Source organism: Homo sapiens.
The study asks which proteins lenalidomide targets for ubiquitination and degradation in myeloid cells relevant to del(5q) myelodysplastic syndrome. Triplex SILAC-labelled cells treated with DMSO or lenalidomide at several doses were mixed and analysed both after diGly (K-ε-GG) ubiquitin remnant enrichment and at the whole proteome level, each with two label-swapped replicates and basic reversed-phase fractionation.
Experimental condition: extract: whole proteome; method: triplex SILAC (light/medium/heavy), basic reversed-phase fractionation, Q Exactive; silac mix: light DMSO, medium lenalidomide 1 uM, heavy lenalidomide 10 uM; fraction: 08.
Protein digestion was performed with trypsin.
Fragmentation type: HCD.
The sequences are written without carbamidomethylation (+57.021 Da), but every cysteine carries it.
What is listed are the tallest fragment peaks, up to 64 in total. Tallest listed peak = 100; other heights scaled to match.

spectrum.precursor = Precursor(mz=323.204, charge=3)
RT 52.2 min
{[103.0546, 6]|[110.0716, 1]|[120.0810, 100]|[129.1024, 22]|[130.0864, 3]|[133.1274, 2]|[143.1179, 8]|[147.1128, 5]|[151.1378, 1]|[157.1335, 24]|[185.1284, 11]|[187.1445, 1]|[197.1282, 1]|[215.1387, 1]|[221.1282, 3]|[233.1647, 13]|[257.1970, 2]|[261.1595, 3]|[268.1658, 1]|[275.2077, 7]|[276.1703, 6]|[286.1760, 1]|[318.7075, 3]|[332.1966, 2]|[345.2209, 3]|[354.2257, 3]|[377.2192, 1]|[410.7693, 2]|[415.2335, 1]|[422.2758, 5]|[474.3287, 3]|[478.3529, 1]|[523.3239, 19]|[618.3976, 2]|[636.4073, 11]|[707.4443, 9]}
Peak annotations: y1 +K 147.1128, y2 +K 275.2077, y3 +F 422.2758, y4 +T 523.3239, y5 +L 636.4073, y5(2+) 318.7075, y6 +A 707.4443, y6(2+) 354.2257, y7(2+) +L 410.7693, b2 +FL 261.1595, b3 +A 332.1966, y1-H2O 129.1024, y1-NH3 130.0864, y2-H2O 257.1970, y5-H2O 618.3976, y6-H2O(2+) 345.2209, a2 233.1647, int(LA-CO) 157.1335, int(LA) 185.1284, int(LT-CO) 187.1445, int(LT-H2O) 197.1282, int(LT) 215.1387, int(ALT-H2O) 268.1658, int(FK) 276.1703, int(ALT) 286.1760, int(TFK) 377.2192, Imm-F 120.0810
Shortlist:
  FLALTFKK 99%
Molecular formula: C49H78N10O10
Monoisotopic mass: 966.5902 Da
Explained intensity: 91%
Bond coverage: 7 of 7
Organism: Homo sapiens
Stretches of unproven order: none